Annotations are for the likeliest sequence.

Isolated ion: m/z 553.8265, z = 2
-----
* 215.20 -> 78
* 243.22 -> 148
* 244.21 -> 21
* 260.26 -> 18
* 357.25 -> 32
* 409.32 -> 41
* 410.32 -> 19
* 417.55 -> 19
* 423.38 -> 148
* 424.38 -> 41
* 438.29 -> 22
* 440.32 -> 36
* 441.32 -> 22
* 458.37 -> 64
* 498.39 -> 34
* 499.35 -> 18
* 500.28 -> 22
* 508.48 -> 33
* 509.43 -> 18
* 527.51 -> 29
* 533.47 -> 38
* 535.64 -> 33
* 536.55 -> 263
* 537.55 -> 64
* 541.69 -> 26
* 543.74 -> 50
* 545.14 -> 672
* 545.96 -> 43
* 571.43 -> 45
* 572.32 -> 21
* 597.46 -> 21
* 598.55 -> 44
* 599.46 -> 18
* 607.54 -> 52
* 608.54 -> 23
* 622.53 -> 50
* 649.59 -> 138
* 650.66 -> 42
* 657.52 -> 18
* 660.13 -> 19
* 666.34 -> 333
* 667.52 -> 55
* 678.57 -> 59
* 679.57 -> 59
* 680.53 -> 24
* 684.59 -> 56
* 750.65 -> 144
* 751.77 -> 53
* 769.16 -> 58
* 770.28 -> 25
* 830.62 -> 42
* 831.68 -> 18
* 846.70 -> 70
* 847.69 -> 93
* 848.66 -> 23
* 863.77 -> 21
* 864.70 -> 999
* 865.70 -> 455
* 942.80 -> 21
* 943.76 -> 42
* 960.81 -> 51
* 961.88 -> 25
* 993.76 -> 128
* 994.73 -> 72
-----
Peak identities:
  243.22 b2
  357.25 b3
  423.38 y3
  424.38 y3 13C
  440.32 b4-H2O
  458.37 b4
  536.55 y4
  537.55 y4 13C
  545.14 parent-H2O^2+
  571.43 b5
  572.32 b5 13C
  649.59 y5
  650.66 y5 13C
  684.59 b6
  750.65 y6
  751.77 y6 13C
  830.62 b7-NH3
  831.68 b7-NH3 13C
  846.70 y7-H2O
  847.69 b7 or y7-NH3
  864.70 y7
  865.70 y7 13C
  943.76 b8-NH3
  960.81 b8
  961.88 b8 13C
  993.76 y8
  994.73 y8 13C
Candidate: IENTILYIK
ID confidence: 99%
PTMs: none
Formula: C52H87N11O15
Calculated mass: 1105.6383 Da
Intensity explained: 72%
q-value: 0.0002

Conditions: Organism: Selaginella moellendorffii. Experimental condition: run type: fraction series; material: green tissue; extract: native protein extract, size exclusion chromatography; fraction: SEC fraction 04. Cleaved with trypsin. Spectrometer: Orbitrap Fusion Lumos. Fragment tolerance: 0.5 m/z.